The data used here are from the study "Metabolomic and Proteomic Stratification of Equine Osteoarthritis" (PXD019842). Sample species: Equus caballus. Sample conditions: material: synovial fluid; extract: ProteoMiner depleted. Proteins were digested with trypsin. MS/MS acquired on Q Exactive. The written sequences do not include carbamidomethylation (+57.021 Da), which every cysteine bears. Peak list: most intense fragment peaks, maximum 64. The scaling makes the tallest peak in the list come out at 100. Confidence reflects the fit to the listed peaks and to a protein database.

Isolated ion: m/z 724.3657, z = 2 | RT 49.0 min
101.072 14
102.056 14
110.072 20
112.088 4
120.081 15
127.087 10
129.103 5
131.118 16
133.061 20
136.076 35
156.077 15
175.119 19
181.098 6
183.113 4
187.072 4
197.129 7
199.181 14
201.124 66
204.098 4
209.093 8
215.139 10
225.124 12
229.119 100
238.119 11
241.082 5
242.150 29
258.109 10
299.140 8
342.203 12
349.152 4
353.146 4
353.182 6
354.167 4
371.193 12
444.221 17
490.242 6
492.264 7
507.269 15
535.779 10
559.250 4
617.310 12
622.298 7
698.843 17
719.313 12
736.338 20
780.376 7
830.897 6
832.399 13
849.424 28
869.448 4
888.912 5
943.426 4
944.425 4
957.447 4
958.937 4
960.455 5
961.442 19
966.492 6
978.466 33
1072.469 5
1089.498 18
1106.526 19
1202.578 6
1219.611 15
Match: VELQELNDRFAN, probability 0.99
Formula: C62H98N18O22; Theoretical neutral mass: 1446.7103 Da; Precursor mass error: +4.5 ppm; Share of listed intensity explained: 61%; Cleavages seen: 9 of 11; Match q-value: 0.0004; Peptide ends: one end was not made by the enzyme; Order not fixed by the main ion series: V1-E2, R9-F10
Explained peaks:
101.072 14 imm Q
102.056 14 imm E
110.072 20 unassigned
112.088 4 imm R-NH3
120.081 15 imm F
127.087 10 unassigned
129.103 5 unassigned
131.118 16 unassigned
133.061 20 y1
136.076 35 unassigned
156.077 15 unassigned
175.119 19 unassigned
181.098 6 unassigned
183.113 4 unassigned
187.072 4 y2-NH3
197.129 7 unassigned
199.181 14 unassigned
201.124 66 a2
204.098 4 y2
209.093 8 unassigned
215.139 10 unassigned
225.124 12 unassigned
229.119 100 b2
238.119 11 unassigned
241.082 5 unassigned
242.150 29 int(LQ)
258.109 10 int(QE)
299.140 8 unassigned
342.203 12 b3
349.152 4 unassigned
353.146 4 unassigned
353.182 6 int(ELQ-H2O)
354.167 4 unassigned
371.193 12 int(ELQ)
444.221 17 unassigned
490.242 6 y4-NH3
492.264 7 unassigned
507.269 15 y4
535.779 10 unassigned
559.250 4 unassigned
617.310 12 unassigned
622.298 7 y5
698.843 17 unassigned
719.313 12 y6-NH3
736.338 20 y6
780.376 7 unassigned
830.897 6 unassigned
832.399 13 y7-NH3
849.424 28 y7
869.448 4 unassigned
888.912 5 unassigned
943.426 4 unassigned
944.425 4 unassigned
957.447 4 unassigned
958.937 4 unassigned
960.455 5 y8-H2O
961.442 19 y8-NH3
966.492 6 unassigned
978.466 33 y8
1072.469 5 unassigned
1089.498 18 y9-NH3
1106.526 19 y9
1202.578 6 y10-NH3
1219.611 15 y10